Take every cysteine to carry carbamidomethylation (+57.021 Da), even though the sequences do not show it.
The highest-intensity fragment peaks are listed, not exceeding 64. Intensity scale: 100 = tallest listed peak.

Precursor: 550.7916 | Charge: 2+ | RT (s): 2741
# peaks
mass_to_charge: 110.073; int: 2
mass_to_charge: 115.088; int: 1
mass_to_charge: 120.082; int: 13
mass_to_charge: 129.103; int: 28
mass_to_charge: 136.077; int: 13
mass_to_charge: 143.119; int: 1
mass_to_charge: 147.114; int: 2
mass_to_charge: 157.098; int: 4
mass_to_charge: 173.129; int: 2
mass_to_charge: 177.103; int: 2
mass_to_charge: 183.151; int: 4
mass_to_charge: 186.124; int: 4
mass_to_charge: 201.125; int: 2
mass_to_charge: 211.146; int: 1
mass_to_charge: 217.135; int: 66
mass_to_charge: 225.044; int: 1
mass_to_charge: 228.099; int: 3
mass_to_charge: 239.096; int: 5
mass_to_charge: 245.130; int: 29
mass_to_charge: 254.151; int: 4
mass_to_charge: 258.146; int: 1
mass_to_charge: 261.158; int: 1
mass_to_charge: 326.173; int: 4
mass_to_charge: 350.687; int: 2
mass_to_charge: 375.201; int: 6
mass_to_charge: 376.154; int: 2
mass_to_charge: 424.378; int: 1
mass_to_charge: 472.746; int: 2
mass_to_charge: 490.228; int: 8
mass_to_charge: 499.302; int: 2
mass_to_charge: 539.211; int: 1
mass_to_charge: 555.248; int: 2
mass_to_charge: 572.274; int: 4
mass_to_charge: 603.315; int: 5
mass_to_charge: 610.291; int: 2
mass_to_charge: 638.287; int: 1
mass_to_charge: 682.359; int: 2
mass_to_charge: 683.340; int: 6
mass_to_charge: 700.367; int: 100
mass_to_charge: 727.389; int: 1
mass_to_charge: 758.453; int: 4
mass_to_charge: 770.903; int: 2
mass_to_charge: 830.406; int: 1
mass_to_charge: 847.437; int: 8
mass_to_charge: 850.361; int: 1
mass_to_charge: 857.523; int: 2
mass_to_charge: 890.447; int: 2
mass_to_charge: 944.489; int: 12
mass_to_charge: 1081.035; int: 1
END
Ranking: {"GVPFPLDNNK": 0.99}
Modified residues: none
Monoisotopic mass: 1099.5662 Da
Error: +2.2 ppm
Explained intensity: 83%
Bonds covered: 8 of 9
Neutral mass: 1099.569 Da
Residues whose order the peaks leave open: G1-V2
Identified fragments:
m/z 120.08: imm. F
m/z 129.10: a2
m/z 147.11: y1
m/z 157.10: b2
m/z 183.15: int. PL-CO
m/z 211.15: int. PL
m/z 217.14: int. PF-CO
m/z 245.13: int. PF
m/z 254.15: b3
m/z 261.16: y2
m/z 326.17: int. PLD
m/z 350.69: y6 2+
m/z 375.20: y3
m/z 472.75: y8 2+
m/z 490.23: y4
m/z 603.32: y5
m/z 682.36: y6-H2O
m/z 683.34: y6-NH3
m/z 700.37: y6
m/z 830.41: y7-NH3
m/z 847.44: y7
m/z 944.49: y8

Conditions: Sample from Homo sapiens. The peptide ions were fragmented by HCD.